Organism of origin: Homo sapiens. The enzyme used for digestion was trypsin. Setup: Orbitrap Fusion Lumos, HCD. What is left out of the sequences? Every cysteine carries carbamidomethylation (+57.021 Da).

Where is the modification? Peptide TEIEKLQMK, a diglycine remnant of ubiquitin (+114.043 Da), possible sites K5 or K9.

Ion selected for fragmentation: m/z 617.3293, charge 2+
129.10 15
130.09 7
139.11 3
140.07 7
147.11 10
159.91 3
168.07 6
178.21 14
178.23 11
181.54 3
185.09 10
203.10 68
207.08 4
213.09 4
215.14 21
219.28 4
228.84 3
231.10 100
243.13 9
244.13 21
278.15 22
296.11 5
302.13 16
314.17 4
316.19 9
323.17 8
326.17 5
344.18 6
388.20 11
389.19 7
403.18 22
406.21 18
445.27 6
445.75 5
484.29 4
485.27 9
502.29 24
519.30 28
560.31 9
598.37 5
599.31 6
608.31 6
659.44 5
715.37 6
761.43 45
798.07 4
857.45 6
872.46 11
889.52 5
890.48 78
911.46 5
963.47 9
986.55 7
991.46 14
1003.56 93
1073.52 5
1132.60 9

Localized to K5: TEIEK[GG]LQMK. y(2) at 278.15, y(3) at 406.21 and y(4) at 519.30: consistent with K5, not with K9.

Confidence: 99%
Assignments: 129.10 y(1)-H2O, 130.09 y(1)-NH3, 147.11 y(1), 203.10 a(2), 213.09 b(2)-H2O, 215.14 int EI-CO, 231.10 b(2), 243.13 int EI, 278.15 y(2), 316.19 a(3), 326.17 b(3)-H2O, 344.18 b(3), 388.20 y(3)-H2O, 389.19 y(3)-NH3, 406.21 y(3), 445.75 y(6)²⁺, 484.29 int K[GG]LQ, 485.27 int IEK[GG], 502.29 y(7)²⁺, 519.30 y(4), 715.37 b(5), 761.43 y(5), 872.46 y(6)-H2O, 890.48 y(6), 1003.56 y(7), 1132.60 y(8)